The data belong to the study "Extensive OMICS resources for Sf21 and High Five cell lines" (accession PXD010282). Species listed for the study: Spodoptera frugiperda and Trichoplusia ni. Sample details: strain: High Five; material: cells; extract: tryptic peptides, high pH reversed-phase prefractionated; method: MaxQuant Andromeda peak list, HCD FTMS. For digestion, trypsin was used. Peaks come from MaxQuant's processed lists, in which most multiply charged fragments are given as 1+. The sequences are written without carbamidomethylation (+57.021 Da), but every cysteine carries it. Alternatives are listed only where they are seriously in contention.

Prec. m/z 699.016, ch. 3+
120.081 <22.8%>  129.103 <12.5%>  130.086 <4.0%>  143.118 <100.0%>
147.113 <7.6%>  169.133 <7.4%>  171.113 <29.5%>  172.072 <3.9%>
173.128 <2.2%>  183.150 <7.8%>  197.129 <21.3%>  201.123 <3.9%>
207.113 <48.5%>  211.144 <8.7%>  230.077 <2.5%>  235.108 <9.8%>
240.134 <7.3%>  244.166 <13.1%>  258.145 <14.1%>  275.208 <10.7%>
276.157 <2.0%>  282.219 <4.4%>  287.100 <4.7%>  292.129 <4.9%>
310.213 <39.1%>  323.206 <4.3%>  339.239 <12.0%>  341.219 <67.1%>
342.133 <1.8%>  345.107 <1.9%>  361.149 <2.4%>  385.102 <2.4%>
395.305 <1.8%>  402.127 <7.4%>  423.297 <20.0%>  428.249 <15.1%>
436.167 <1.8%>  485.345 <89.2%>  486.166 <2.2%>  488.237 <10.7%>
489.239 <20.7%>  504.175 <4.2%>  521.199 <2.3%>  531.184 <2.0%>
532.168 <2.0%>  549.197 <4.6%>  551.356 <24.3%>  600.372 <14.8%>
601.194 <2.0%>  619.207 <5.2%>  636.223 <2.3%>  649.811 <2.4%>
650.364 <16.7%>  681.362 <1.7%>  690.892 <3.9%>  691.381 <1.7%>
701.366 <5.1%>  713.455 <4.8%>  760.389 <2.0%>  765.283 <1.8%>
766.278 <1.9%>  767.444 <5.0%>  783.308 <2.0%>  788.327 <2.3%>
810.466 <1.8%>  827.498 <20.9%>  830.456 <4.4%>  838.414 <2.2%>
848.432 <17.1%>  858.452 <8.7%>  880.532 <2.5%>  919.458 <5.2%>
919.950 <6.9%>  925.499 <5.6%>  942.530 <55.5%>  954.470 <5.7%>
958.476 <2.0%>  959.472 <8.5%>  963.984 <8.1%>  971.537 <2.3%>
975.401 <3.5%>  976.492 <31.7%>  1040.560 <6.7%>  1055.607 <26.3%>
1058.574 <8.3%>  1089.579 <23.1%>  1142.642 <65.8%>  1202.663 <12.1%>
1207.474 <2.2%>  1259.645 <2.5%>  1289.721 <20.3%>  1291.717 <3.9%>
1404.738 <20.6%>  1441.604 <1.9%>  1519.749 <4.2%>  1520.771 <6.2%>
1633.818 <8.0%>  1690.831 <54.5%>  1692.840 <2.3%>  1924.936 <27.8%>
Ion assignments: 120.081: immonium F, 129.103: y1-H2O, 130.086: y1-NH3, 143.118: a2, 147.113: y1, 171.113: b2, 172.072: int GN, 173.128: int IS-CO, 183.150: int PL-CO, 201.123: int IS, 207.113: int SF-CO, 211.144: int PL, 230.077: int ND, 235.108: int SF, 240.134: b3-H2O, 258.145: b3, 275.208: y2, 287.100: int GND, 292.129: int SFG, 339.239: int PLK, 345.107: int NDD, 402.127: int GNDD, 485.345: y4, 600.372: y5, 713.455: y6, 760.389: y13²⁺, 788.327: b8-H2O, 810.466: y7-NH3, 827.498: y7, 919.458: y16²⁺, 925.499: y8-NH3, 942.530: y8, 954.470: y17-NH3²⁺, 1055.607: y9, 1142.642: y10, 1289.721: y11, 1404.738: y12, 1519.749: y13, 1633.818: y14, 1690.831: y15, 1924.936: y17
Interpretation: GISFGNDDFSIDNLDPLKK
Conf.: secure
Competing matches: none close
Chemical formula: C93H143N23O32; Calculated monoisotopic mass: 2094.0269 Da; Intensity explained: 61%; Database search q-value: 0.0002; Observed mass: 2094.026 Da